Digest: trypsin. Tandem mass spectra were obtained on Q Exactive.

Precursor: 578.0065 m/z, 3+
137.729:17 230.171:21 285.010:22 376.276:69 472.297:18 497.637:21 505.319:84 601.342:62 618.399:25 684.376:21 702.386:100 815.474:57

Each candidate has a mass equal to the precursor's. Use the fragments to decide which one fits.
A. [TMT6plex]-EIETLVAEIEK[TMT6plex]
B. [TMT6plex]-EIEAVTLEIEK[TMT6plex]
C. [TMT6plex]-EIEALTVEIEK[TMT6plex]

Candidate A, [TMT6plex]-EIETLVAEIEK[TMT6plex]. Matching the b and y ions to the spectrum gives 7 for A, 5 for B and 5 for C.

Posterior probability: 0.99
Peak annotations: cleaved tag (230.171), y1 (376.276), b2 (472.297), y2 (505.319), b3 (601.342), y3 (618.399), b4-H2O (684.376), b4 (702.386), b5 (815.474)